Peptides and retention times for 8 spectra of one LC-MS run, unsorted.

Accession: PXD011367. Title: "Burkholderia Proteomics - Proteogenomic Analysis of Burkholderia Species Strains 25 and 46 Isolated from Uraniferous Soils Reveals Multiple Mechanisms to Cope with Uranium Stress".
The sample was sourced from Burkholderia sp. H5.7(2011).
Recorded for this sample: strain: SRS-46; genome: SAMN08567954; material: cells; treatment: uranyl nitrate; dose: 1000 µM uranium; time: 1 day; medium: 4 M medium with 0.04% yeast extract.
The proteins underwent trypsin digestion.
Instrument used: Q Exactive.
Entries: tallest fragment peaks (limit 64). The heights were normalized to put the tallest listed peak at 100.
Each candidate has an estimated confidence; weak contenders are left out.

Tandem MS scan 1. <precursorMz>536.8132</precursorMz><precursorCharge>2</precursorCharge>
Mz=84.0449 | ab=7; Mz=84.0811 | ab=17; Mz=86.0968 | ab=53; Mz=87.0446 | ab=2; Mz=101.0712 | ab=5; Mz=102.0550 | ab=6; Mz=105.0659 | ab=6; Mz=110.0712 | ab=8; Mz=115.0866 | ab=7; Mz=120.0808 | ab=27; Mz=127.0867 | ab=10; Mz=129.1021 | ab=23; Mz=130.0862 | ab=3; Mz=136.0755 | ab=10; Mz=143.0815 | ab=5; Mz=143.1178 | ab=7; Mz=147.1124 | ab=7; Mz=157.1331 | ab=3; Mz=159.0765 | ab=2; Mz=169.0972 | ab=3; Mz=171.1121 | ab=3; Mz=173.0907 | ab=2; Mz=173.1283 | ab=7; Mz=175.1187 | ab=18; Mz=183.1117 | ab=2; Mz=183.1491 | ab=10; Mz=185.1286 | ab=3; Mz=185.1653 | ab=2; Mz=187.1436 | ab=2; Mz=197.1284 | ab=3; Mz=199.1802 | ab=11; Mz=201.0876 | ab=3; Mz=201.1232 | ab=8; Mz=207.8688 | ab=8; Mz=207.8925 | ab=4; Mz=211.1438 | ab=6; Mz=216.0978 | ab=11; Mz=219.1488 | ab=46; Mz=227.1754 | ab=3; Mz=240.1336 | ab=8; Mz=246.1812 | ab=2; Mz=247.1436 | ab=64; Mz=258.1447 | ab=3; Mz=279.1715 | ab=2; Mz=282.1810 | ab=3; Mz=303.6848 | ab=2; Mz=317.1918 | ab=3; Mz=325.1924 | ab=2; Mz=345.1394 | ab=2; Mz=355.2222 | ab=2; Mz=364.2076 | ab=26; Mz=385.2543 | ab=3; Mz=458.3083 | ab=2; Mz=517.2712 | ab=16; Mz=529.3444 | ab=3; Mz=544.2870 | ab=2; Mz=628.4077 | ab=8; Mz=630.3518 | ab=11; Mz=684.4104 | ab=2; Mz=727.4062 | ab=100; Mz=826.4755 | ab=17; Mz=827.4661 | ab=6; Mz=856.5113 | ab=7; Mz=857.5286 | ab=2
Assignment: VFVPLAEAAR
P(correct): 99%
Fragment matches:
mz,ion
84.0449,imm(E-H2O)
86.0968,imm(L/I)
102.0550,imm(E)
115.0866,int AA-CO
120.0808,imm(F)
143.0815,int AA
157.1331,int LA-CO
173.0907,int AE-CO
175.1187,y1+
183.1491,int PL-CO
185.1286,int LA
197.1284,int VP
201.0876,int AE
211.1438,int PL
219.1488,a2+
247.1436,b2+
282.1810,int PLA
317.1918,y3+
364.2076,y7++
517.2712,y5+
630.3518,y6+
727.4062,y7+
826.4755,y8+
827.4661,b8+
Recorded at 37.7 min

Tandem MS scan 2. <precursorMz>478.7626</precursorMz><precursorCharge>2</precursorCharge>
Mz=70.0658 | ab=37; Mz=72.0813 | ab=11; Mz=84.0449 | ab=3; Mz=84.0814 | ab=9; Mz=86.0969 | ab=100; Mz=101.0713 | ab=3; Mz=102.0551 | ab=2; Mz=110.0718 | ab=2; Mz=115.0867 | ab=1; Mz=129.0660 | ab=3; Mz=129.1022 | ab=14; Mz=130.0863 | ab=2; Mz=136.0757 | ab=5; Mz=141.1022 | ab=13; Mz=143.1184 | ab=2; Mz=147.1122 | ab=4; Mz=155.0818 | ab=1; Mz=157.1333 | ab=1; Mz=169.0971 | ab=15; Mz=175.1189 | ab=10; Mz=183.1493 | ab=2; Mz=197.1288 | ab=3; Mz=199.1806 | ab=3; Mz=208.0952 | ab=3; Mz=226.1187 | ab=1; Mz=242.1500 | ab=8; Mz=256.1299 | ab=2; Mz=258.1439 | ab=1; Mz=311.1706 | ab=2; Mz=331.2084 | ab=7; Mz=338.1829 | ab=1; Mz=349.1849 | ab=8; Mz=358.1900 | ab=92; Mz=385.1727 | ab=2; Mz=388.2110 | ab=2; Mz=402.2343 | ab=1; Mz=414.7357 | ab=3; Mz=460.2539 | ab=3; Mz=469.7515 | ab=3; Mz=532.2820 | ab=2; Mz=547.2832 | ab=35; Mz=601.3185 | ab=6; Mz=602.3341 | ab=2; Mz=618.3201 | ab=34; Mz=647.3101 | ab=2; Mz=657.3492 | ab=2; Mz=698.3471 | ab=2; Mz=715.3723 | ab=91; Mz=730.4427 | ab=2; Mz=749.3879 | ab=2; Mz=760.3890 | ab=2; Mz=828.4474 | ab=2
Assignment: AGLPASEGVR
P(correct): 99%
Fragment matches:
mz,ion
70.0658,imm(P)
72.0813,imm(V)
84.0449,imm(E-H2O)
86.0969,imm(L/I)
101.0713,a2+
102.0551,imm(E)
129.0660,b2+
141.1022,int PA-CO
169.0971,int PA
175.1189,y1+
242.1500,b3+
256.1299,int PAS
331.2084,y3+
349.1849,y7-H2O++
358.1900,y7++
385.1727,int PASE
414.7357,y8++
460.2539,y4+
469.7515,prec-H2O++
547.2832,y5+
618.3201,y6+
698.3471,y7-NH3+
715.3723,y7+
Recorded at 24.9 min

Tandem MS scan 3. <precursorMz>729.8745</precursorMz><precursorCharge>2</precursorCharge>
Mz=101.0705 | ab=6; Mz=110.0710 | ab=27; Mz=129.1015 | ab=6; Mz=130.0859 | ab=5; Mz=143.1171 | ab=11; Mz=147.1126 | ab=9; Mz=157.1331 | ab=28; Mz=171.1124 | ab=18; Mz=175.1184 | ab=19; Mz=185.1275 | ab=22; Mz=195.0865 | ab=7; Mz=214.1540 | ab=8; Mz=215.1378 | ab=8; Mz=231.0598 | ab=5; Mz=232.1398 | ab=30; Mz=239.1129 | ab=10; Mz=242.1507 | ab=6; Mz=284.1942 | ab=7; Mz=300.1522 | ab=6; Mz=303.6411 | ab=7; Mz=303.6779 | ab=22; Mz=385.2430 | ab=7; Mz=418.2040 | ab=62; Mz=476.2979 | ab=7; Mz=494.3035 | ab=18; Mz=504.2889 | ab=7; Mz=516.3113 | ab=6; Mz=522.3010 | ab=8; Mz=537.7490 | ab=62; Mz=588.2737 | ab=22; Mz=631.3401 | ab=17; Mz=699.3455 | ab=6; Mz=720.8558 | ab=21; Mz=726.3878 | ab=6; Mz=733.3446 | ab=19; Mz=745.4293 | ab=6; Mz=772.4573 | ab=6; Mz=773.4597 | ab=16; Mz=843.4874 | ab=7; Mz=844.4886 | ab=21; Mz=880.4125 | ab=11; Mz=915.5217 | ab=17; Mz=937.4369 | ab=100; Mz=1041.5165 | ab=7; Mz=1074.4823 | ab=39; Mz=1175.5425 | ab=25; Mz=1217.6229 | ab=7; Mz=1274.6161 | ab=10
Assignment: GLLTHGFTVDGEGR
P(correct): 99%
Fragment matches:
mz,ion
110.0710,imm(H)
143.1171,a2+
171.1124,b2+
175.1184,y1+
195.0865,int HG
215.1378,int LT
232.1398,y2+
239.1129,int TH
284.1942,b3+
385.2430,b4+
418.2040,y4+
494.3035,a5+
504.2889,b5-H2O+
522.3010,b5+
537.7490,y10++
588.2737,y11++
720.8558,prec-H2O++
726.3878,b7+
733.3446,y7+
880.4125,y8+
937.4369,y9+
1074.4823,y10+
1175.5425,y11+
Recorded at 39.1 min

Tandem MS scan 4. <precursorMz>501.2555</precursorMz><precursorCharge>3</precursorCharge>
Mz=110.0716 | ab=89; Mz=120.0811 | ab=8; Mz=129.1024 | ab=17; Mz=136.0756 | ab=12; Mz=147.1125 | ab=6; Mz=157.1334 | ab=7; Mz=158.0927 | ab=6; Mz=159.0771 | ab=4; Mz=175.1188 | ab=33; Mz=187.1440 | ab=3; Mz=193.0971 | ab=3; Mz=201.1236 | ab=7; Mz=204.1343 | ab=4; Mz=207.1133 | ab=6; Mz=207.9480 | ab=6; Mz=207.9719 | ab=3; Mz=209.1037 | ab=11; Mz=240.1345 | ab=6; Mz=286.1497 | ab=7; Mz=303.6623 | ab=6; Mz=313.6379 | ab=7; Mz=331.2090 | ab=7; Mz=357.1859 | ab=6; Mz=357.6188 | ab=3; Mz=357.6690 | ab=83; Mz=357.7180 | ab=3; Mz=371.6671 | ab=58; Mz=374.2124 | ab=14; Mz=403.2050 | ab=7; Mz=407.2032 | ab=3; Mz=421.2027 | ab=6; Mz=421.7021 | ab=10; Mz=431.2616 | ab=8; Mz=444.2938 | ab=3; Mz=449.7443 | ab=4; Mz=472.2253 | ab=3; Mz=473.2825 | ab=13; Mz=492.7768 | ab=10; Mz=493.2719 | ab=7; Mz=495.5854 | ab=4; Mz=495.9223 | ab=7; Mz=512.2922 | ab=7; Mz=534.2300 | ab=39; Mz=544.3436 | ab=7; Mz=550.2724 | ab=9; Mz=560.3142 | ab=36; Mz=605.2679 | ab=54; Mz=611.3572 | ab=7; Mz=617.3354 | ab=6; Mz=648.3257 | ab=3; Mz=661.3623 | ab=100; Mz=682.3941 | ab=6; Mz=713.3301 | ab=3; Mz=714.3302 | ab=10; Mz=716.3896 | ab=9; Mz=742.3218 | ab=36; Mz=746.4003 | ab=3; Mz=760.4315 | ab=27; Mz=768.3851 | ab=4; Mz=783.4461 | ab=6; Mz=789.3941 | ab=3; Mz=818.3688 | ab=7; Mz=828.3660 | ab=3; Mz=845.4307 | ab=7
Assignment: FRDDAHVTSVAQR
P(correct): 99%
Fragment matches:
mz,ion
110.0716,imm(H)
120.0811,imm(F)
158.0927,y1-NH3+
175.1188,y1+
201.1236,int VT
209.1037,int AH
286.1497,y2-NH3+
357.1859,y3-NH3+
371.6671,b6++
374.2124,y3+
421.2027,b7++
473.2825,y4+
534.2300,b4+
560.3142,y5+
605.2679,b5+
661.3623,y6+
714.3302,a6+
742.3218,b6+
760.4315,y7+
Recorded at 25.3 min

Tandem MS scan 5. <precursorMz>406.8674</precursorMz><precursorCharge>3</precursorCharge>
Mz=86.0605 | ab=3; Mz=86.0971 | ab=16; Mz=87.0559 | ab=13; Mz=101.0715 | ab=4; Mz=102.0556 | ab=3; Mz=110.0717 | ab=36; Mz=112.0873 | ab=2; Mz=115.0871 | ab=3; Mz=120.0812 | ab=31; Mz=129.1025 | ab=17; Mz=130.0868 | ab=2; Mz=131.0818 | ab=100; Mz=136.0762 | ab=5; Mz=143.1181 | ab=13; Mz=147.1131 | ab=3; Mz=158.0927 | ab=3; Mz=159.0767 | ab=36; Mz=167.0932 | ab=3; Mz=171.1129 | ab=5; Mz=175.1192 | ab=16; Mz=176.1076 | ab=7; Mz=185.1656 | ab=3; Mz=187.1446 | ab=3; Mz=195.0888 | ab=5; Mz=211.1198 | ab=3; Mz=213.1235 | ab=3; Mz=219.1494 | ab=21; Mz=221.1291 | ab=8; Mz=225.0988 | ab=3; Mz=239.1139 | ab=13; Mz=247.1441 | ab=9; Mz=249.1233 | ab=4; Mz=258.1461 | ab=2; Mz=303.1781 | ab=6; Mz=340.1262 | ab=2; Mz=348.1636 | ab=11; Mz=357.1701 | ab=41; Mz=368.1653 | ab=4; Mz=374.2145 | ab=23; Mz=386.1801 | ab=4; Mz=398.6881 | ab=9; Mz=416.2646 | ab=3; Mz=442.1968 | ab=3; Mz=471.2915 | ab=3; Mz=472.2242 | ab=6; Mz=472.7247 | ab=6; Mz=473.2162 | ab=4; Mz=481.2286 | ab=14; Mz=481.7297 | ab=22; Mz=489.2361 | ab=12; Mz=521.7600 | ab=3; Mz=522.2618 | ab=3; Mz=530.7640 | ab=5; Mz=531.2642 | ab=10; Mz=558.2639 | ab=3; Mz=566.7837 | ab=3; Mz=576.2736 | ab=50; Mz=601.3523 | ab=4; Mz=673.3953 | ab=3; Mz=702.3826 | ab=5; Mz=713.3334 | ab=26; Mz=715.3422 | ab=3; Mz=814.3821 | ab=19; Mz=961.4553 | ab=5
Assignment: SAVFTHSDAQR
P(correct): 99%
Fragment matches:
mz,ion
101.0715,imm(Q)
110.0717,imm(H)
112.0873,imm(R-NH3)
120.0812,imm(F)
131.0818,a2+
143.1181,int AV-CO
158.0927,y1-NH3+
159.0767,b2+
171.1129,int AV
175.1192,y1+
211.1198,int TH-CO
219.1494,int VF-CO
221.1291,int FT-CO
225.0988,int HS
239.1139,int TH
247.1441,int VF
249.1233,int FT
258.1461,b3+
303.1781,y2+
340.1262,int HSD
348.1636,y6-H2O++
357.1701,y6++
374.2145,y3+
386.1801,int FTH
398.6881,y7-H2O++
473.2162,int FTHS
481.2286,y8++
521.7600,y9-H2O++
522.2618,y9-H2O++ iso1
530.7640,y9++
558.2639,y5-H2O+
576.2736,y5+
713.3334,y6+
814.3821,y7+
961.4553,y8+
Recorded at 20.1 min

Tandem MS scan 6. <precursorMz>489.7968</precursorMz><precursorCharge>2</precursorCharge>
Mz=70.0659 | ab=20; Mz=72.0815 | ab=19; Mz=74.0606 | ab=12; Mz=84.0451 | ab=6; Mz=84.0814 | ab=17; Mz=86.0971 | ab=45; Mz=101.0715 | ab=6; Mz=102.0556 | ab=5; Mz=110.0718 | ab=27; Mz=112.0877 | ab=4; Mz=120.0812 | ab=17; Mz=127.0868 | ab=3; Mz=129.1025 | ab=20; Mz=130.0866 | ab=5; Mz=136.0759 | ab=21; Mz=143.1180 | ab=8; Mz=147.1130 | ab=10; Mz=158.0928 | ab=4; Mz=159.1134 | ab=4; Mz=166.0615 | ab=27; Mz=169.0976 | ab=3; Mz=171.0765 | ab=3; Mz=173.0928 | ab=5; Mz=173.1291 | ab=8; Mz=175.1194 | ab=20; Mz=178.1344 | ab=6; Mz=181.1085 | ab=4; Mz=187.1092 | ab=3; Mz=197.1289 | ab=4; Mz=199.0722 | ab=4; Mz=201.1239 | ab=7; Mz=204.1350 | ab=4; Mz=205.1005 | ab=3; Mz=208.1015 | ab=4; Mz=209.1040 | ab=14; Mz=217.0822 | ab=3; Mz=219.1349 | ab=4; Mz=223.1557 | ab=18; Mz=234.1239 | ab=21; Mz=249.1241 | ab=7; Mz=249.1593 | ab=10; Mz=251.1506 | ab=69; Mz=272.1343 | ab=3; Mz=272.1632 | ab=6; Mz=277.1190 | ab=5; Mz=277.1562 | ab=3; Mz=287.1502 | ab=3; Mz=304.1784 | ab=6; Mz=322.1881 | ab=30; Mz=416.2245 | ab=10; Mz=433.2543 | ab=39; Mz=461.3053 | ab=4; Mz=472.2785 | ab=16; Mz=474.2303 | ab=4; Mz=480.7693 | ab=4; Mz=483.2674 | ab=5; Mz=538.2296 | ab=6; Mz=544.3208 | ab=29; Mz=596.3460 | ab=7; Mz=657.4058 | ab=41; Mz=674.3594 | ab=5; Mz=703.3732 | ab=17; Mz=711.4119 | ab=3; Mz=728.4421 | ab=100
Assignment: LHALGVVNR
P(correct): 99%
Fragment matches:
mz,ion
72.0815,imm(V)
86.0971,imm(L/I)
110.0718,imm(H)
112.0877,imm(R-NH3)
158.0928,y1-NH3+
175.1194,y1+
181.1085,int HA-CO
209.1040,int HA
223.1557,a2+
251.1506,b2+
272.1343,y2-NH3+
304.1784,b3-H2O+
322.1881,b3+
433.2543,y8++
544.3208,y5+
657.4058,y6+
711.4119,y7-NH3+
728.4421,y7+
Recorded at 26.1 min

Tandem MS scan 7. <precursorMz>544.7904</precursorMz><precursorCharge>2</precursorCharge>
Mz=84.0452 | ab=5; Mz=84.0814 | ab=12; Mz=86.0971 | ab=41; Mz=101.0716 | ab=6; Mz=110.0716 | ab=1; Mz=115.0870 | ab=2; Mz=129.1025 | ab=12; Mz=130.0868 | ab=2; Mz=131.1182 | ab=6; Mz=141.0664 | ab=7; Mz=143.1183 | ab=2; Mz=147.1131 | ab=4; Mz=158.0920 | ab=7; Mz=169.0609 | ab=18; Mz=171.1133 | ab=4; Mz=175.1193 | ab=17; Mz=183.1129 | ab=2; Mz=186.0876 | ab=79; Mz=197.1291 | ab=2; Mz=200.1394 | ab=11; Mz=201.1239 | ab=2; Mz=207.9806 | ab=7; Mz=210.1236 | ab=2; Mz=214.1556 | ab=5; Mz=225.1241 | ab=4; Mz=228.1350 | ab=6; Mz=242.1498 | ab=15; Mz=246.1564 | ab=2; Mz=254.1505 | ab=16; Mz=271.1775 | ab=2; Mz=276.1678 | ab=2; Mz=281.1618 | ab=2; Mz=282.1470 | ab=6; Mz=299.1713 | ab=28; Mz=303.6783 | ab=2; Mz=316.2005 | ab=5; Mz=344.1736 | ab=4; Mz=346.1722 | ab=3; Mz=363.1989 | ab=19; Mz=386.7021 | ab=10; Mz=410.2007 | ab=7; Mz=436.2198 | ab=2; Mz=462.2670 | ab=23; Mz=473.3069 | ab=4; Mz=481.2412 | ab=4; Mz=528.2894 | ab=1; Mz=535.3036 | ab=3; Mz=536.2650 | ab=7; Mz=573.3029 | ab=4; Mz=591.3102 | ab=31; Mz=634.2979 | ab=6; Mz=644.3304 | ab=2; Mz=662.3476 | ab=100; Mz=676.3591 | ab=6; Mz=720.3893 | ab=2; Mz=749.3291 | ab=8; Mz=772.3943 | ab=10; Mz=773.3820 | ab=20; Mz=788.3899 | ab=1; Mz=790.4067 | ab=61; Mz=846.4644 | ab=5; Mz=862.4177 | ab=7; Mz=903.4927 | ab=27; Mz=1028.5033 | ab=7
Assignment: ANLQAEVSTR
P(correct): 99%
Fragment matches:
mz,ion
84.0452,imm(E-H2O)
86.0971,imm(L/I)
101.0716,imm(Q)
158.0920,a2+
169.0609,b2-NH3+
175.1193,y1+
186.0876,b2+
200.1394,int NL-CO
214.1556,int LQ-CO
228.1350,int NL
242.1498,int LQ
271.1775,a3+
276.1678,y2+
281.1618,b3-H2O+
282.1470,b3-NH3+
299.1713,b3+
346.1722,y3-NH3+
363.1989,y3+
386.7021,y7-H2O++
410.2007,b4-NH3+
462.2670,y4+
481.2412,b5-NH3+
573.3029,y5-H2O+
591.3102,y5+
644.3304,y6-H2O+
662.3476,y6+
772.3943,y7-H2O+
773.3820,y7-NH3+
790.4067,y7+
903.4927,y8+
Recorded at 25.5 min

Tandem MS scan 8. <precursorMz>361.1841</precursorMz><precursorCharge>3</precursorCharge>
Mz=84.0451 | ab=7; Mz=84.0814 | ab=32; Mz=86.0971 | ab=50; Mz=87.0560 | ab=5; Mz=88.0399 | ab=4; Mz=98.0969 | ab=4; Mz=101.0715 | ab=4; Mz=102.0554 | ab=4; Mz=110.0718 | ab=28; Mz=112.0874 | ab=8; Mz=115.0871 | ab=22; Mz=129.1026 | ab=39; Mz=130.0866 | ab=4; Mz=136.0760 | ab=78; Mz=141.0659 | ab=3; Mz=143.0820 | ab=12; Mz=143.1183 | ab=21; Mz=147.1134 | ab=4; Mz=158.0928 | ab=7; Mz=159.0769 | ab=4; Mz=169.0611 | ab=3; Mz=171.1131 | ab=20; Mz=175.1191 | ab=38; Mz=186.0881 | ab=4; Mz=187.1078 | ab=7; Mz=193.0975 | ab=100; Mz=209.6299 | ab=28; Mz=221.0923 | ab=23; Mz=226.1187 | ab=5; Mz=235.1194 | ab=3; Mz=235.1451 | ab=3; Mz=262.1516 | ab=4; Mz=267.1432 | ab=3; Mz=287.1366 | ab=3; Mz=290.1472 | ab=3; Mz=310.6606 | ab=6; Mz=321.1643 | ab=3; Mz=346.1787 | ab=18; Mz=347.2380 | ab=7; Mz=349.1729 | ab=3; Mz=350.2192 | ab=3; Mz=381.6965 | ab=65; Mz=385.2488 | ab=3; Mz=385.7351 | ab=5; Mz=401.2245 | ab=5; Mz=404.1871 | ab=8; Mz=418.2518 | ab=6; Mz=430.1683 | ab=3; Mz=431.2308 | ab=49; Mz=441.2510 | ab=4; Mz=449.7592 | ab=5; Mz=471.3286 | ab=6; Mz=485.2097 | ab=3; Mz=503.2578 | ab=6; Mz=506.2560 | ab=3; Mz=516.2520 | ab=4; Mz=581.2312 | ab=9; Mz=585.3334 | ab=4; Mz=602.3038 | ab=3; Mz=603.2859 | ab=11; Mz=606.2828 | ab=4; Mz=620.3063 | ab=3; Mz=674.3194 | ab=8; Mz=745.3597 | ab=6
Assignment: GYVAASDSRR
P(correct): 99%
Fragment matches:
mz,ion
88.0399,imm(D)
112.0874,imm(R-NH3)
115.0871,int AA-CO
136.0760,imm(Y)
141.0659,int AS-H2O
143.0820,int AA
143.1183,int VA-CO
158.0928,y1-NH3+
159.0769,int AS
171.1131,int VA
175.1191,y1+
193.0975,a2+
209.6299,y3++
221.0923,b2+
267.1432,y4++
310.6606,y5++
346.1787,y6++
381.6965,y7++
401.2245,y3-NH3+
418.2518,y3+
431.2308,y8++
516.2520,y4-NH3+
602.3038,y5-H2O+
603.2859,y5-NH3+
620.3063,y5+
674.3194,y6-NH3+
745.3597,y7-NH3+
Recorded at 17.9 min